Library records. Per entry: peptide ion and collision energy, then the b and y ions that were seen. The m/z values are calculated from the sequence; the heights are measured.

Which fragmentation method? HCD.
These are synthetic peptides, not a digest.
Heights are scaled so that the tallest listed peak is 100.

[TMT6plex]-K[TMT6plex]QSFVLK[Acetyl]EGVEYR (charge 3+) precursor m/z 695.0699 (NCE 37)
1496.774 -- 3 (y12)
1368.716 -- 7 (y11)
1281.684 -- 7 (y10)
1161.740 -- 8 (b6)
1134.615 -- 16 (y9)
1048.656 -- 13 (b5)
1035.547 -- 34 (y8)
955.045 -- 4 (b12 2+)
949.587 -- 12 (b4)
922.463 -- 32 (y7)
873.514 -- 11 (b11 2+)
808.992 -- 10 (b10 2+)
802.519 -- 6 (b3)
759.458 -- 36 (b9 2+)
752.357 -- 38 (y6)
730.948 -- 30 (b8 2+)
715.487 -- 4 (b2)
666.426 -- 43 (b7 2+)
623.315 -- 55 (y5)
587.428 -- 9 (b1)
581.373 -- 57 (b6 2+)
566.293 -- 3 (y4)
524.831 -- 93 (b5 2+)
475.297 -- 100 (b4 2+)
467.225 -- 6 (y3)
461.735 -- 2 (y7 2+)
401.763 -- 56 (b3 2+)
358.247 -- 16 (b2 2+)
338.182 -- 94 (y2)
294.218 -- 9 (b1 2+)
175.119 -- 38 (y1)

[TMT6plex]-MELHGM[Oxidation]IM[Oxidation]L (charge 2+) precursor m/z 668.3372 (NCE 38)
944.453 -- 4 (b6)
797.418 -- 11 (b5)
740.396 -- 15 (b4)
603.337 -- 30 (b3)
602.790 -- 4 (b8 2+)
529.272 -- 14 (b7 2+)
490.253 -- 25 (b2)
472.730 -- 95 (b6 2+)
399.212 -- 100 (b5 2+)
392.221 -- 5 (y3)
370.702 -- 32 (b4 2+)
361.211 -- 4 (b1)
279.137 -- 16 (y2)

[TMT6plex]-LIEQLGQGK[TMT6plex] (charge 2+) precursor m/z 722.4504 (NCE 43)
1101.646 -- 2 (y8)
1011.604 -- 2 (b7)
988.562 -- 4 (y7)
883.545 -- 3 (b6)
859.520 -- 3 (y6)
826.524 -- 4 (b5)
731.461 -- 9 (y5)
713.440 -- 19 (b4)
618.377 -- 20 (y4)
585.381 -- 28 (b3)
561.356 -- 6 (y3)
456.338 -- 28 (b2)
433.297 -- 27 (y2)
376.276 -- 15 (y1)
343.254 -- 100 (b1)

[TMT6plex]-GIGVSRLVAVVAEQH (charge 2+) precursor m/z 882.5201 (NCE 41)
1480.905 -- 6 (b13)
1082.688 -- 6 (b9)
799.499 -- 4 (b6)
740.956 -- 10 (b13 2+)
676.435 -- 11 (b12 2+)
640.916 -- 13 (b11 2+)
591.382 -- 13 (b10 2+)
556.366 -- 9 (b4)
541.848 -- 12 (b9 2+)
457.297 -- 6 (b3)
413.178 -- 3 (y3)
400.276 -- 12 (b2)
287.192 -- 8 (b1)
156.077 -- 100 (y1)

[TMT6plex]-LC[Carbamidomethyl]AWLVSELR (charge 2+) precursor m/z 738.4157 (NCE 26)
1301.713 -- 16 (b9)
1188.628 -- 69 (b8)
1133.577 -- 36 (y9)
1059.586 -- 9 (b7)
973.547 -- 19 (y8)
972.554 -- 24 (b6)
902.509 -- 13 (y7)
873.485 -- 21 (b5)
760.401 -- 17 (b4)
716.430 -- 17 (y6)
603.346 -- 8 (y5)
574.322 -- 13 (b3)
504.278 -- 8 (y4)
503.285 -- 10 (b2)
343.254 -- 32 (b1)
288.203 -- 100 (y2)
175.119 -- 28 (y1)

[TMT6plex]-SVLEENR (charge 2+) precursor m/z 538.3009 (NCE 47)
787.440 -- 9 (b5)
660.331 -- 10 (y5)
658.397 -- 52 (b4)
547.247 -- 5 (y4)
529.355 -- 65 (b3)
418.204 -- 25 (y3)
416.271 -- 88 (b2)
317.202 -- 64 (b1)
289.162 -- 78 (y2)
175.119 -- 100 (y1)

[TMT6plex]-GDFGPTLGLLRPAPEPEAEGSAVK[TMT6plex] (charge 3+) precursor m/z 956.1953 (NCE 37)
1750.969 -- 2 (b15)
1524.874 -- 2 (b13)
1510.795 -- 13 (y13)
1413.742 -- 2 (y12)
1342.705 -- 13 (y11)
1290.697 -- 4 (y23 2+)
1246.155 -- 11 (b23 2+)
1245.652 -- 3 (y10)
1233.184 -- 33 (y22 2+)
1200.683 -- 9 (b10)
1196.621 -- 18 (b22 2+)
1161.102 -- 13 (b21 2+)
1159.650 -- 18 (y21 2+)
1131.139 -- 15 (y20 2+)
1117.586 -- 15 (b20 2+)
1116.610 -- 41 (y9)
1089.076 -- 12 (b19 2+)
1087.599 -- 14 (b9)
1082.612 -- 2 (y19 2+)
1032.089 -- 6 (y18 2+)
1024.554 -- 6 (b18 2+)
1019.557 -- 3 (y8)
989.036 -- 17 (b17 2+)
975.547 -- 22 (y17 2+)
974.514 -- 24 (b8)
947.036 -- 3 (y16 2+)
924.514 -- 3 (b16 2+)
917.493 -- 14 (b7)
890.514 -- 27 (y7)
875.988 -- 47 (b15 2+)
833.952 -- 5 (y14 2+)
819.477 -- 12 (y6)
811.467 -- 3 (b14 2+)
804.409 -- 17 (b6)
762.940 -- 8 (b13 2+)
755.901 -- 3 (y13 2+)
727.422 -- 1 (b12 2+)
703.361 -- 3 (b5)
690.435 -- 34 (y5)
678.896 -- 33 (b11 2+)
671.856 -- 5 (y11 2+)
633.413 -- 9 (y4)
606.308 -- 30 (b4)
558.809 -- 11 (y9 2+)
549.287 -- 23 (b3)
546.381 -- 15 (y3)
475.344 -- 24 (y2)
402.219 -- 100 (b2)
376.276 -- 74 (y1)
287.192 -- 11 (b1)